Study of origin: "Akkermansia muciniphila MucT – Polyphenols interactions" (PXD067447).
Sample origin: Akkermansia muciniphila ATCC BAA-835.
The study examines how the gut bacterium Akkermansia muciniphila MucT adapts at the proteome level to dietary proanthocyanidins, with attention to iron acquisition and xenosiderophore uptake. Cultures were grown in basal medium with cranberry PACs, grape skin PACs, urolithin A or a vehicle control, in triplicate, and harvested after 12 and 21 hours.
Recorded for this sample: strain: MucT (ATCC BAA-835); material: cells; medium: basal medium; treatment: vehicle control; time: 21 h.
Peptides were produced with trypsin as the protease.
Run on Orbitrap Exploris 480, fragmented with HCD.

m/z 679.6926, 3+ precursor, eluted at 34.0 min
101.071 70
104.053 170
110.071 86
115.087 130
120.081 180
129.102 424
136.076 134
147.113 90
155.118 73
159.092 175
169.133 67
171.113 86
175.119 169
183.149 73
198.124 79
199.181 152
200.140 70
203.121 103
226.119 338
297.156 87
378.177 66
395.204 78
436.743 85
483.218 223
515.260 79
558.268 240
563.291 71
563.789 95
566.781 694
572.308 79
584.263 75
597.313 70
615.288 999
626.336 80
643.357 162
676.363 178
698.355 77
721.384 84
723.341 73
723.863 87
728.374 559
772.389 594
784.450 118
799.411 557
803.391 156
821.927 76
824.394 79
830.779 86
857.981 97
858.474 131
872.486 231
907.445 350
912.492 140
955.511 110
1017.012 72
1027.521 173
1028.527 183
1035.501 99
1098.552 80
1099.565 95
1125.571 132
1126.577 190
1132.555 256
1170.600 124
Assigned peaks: imm. Q (101.07); imm. Y (136.08); imm. W (159.09); y1 (175.12); internal PQA (297.16); y3-17 (378.18); y3 (395.20); internal PQAAD (483.22); y4 (558.27); b10^2+ (563.29); b10^2+ 13C (563.79); y5 (615.29); b5-17 (626.34); b5 (643.36); y6 (728.37); y7 (799.41); b15^2+ (821.93); y8 (912.49); y9 (1027.52); y9 13C (1028.53); y10 (1098.55); y10 13C (1099.57); b10 (1125.57)
Plausible peptides: {"WKNITPQAADIALGYYGR": "high, 98%"}
Mods: none | Formula: C94H141N25O26 | Theoretical neutral mass: 2036.0480 Da | Mass error: +3.9 ppm | Explained intensity: 42% | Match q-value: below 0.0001